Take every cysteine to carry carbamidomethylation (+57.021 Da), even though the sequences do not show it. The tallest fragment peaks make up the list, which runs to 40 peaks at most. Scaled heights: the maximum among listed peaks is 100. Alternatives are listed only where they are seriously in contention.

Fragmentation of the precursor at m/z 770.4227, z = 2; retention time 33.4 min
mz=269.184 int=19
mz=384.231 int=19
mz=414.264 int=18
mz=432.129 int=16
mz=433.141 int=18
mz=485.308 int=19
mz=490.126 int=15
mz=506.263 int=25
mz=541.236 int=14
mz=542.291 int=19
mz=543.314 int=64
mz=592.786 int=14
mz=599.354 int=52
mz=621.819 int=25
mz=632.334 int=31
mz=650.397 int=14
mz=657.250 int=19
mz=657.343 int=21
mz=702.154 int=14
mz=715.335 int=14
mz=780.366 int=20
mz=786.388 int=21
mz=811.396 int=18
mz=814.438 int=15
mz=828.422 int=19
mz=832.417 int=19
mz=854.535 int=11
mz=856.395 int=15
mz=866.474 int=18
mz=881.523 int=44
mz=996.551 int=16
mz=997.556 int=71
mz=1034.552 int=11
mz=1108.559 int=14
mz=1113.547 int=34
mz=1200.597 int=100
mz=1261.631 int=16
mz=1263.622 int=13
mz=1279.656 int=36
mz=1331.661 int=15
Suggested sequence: ILISNDDGINAPGIK
P(correct): 0.99
PTMs: none
Molecular formula: C67H114N18O23
Monoisotopic mass: 1538.8304 Da
Explained intensity: 33%
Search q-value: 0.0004
Protein: Survival protein SurE-like phosphatase/nucleotidase domain-containing protein (CHLRE_10g436500v5, A8IGE2)
Order not shown by the fragments: N5-G8, P12-K15
Annotation: y(4) = 414.264 | y(5) = 485.308 | y(6) = 599.354 | y(11) = 1113.547 | y(12) = 1200.597 | y(13)^2 = 657.343 | b(8) = 828.422 | y(9)-H2O = 866.474 | b(8)-NH3 = 811.396 | b(11)-H2O = 1108.559 | b(13)-NH3 = 1263.622

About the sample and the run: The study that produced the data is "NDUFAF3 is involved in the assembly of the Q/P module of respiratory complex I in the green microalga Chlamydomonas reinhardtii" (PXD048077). The biological source of the sample is Chlamydomonas reinhardtii. The sample: material: purified mitochondria; extract: immunoprecipitation eluate. Enzyme used for proteolysis: trypsin. MS instrument: Q Exactive.